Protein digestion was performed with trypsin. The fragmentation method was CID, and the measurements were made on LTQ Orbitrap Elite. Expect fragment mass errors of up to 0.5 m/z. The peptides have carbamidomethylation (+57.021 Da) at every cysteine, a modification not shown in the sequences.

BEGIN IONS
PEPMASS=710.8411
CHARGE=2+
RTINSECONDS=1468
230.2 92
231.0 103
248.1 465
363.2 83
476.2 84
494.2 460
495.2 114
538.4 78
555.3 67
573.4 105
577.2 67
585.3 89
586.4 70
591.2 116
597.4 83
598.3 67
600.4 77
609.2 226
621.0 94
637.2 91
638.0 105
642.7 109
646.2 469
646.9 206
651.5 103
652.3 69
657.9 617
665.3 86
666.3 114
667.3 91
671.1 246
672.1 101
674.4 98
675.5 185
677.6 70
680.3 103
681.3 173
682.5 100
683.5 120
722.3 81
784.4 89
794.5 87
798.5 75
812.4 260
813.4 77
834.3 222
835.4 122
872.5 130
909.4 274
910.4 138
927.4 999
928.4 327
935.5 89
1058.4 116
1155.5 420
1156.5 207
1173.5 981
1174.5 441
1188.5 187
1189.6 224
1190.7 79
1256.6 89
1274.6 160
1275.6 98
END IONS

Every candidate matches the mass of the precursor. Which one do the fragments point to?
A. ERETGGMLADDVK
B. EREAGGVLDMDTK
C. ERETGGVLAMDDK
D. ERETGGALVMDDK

B

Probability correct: 0.99
Ions assigned:
927.4: b9
1173.5: b11
646.2: y12^2
248.1: y2
494.2: y4
1174.5: b11 isotope
1155.5: b11-H2O
928.4: b9 isotope
909.4: b9-H2O
812.4: b8
609.2: y5
1156.5: b11-H2O isotope
681.3: b7-H2O
1274.6: b12
1058.4: b10
495.2: y4 isotope
682.5: b7-H2O isotope
1275.6: b12 isotope
230.2: y2-H2O
784.4: a8
935.5: y9
1256.6: b12-H2O
794.5: b8-H2O
476.2: y4-H2O
363.2: y3
722.3: y6
600.4: b6
813.4: b8 isotope